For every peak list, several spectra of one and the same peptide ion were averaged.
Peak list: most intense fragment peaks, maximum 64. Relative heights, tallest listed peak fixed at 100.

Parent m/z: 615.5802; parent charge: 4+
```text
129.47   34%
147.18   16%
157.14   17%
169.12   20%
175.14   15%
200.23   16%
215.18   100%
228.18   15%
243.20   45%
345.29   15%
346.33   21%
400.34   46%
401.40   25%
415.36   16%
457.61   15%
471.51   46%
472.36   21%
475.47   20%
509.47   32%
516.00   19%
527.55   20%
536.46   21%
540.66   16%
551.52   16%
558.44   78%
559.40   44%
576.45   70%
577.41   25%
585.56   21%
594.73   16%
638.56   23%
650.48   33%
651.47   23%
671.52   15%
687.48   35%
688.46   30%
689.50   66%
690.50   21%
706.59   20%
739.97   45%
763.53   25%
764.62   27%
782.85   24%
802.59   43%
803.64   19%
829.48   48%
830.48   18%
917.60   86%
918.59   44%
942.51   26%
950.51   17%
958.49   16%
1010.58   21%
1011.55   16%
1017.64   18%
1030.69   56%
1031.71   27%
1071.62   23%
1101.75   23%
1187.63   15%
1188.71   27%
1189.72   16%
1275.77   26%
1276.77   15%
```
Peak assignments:
  147.18 y1
  215.18 a2
  243.20 b2
  345.29 y6^2+
  346.33 y3
  475.47 y4
  516.00 y9^2+
  536.46 b10^2+
  551.52 y10^2+
  558.44 y5-H2O
  576.45 y5
  577.41 y5 isotope
  638.56 y12^2+
  689.50 y6
  690.50 y6 isotope
  739.97 y21^3+
  782.85 y22^3+
  802.59 y7
  803.64 y7 isotope
  829.48 b16^2+
  917.60 y8
  918.59 y8 isotope
  942.51 b18^2+
  1030.69 y9
  1031.71 y9 isotope
  1071.62 b10
  1101.75 y10
  1188.71 y11
  1189.72 y11 isotope
  1275.77 y12
  1276.77 y12 isotope
First choice: LETSRPENSGLSSALDLLTEAKK
Confidence: 99%
Molecular formula: C104H179N29O39; Calculated mass: 2458.2915 Da; Backbone bonds with an ion: 14 of 22; Order not fixed by the main ion series: T3-G10, A21-K22

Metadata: Sampled organism(s): Zea mays. The technique used to fragment the peptides was HCD. Fragment m/z values are accurate only to about 0.5.